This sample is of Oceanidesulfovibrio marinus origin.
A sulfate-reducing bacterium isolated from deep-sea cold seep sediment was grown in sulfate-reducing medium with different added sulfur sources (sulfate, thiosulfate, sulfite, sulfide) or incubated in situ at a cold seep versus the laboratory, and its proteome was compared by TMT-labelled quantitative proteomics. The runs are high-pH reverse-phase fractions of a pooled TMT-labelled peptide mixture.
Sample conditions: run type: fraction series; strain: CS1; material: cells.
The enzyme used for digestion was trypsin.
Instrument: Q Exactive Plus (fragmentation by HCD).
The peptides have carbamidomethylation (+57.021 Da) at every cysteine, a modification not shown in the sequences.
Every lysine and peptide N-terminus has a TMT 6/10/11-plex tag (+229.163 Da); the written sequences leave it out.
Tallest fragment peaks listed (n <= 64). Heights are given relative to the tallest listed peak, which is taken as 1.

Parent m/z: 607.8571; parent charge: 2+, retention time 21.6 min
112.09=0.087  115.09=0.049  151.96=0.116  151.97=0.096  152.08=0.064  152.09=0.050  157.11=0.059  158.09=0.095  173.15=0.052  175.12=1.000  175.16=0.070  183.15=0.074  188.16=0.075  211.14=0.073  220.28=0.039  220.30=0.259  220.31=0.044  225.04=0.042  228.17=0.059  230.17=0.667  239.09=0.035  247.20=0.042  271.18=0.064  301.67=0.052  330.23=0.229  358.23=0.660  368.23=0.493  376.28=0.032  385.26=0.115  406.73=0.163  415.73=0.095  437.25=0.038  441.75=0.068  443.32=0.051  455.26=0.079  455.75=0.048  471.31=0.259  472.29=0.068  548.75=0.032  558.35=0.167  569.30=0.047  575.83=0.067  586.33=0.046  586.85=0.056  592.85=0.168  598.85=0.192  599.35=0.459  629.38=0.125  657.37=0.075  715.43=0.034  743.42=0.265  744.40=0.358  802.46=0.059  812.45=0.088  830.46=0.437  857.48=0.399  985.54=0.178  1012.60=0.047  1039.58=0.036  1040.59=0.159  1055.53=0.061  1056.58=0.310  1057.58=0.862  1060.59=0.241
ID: QLSANSPLR (very high, 99%)
Theoretical neutral mass: 1213.6982 Da | Error: +1.2 ppm | Backbone bonds with an ion: 7 of 8 | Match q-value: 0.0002 | Measured neutral mass: 1213.700 Da | Order not shown by the fragments: P7-L8
Peak annotations: immonium R-NH3 at 112.09, y1-H2O at 157.11, y1-NH3 at 158.09, y1 at 175.12, internal PL-CO at 183.15, internal PL at 211.14, tag ion at 230.17, y2-NH3 at 271.18, a1 at 330.23, b1 at 358.23, y3-NH3 at 368.23, y3 at 385.26, a2 at 443.32, y4-NH3 at 455.26, b2 at 471.31, y4 at 472.29, b3 at 558.35, y5-NH3 at 569.30, y5 at 586.33, p-H2O 2+ at 598.85, p-NH3 2+ at 599.35, b4 at 629.38, y6 at 657.37, a5 at 715.43, b5 at 743.42, y7 at 744.40, a6 at 802.46, b6-H2O at 812.45, b6 at 830.46, y8 at 857.48, a8 at 1012.60, b8 at 1040.59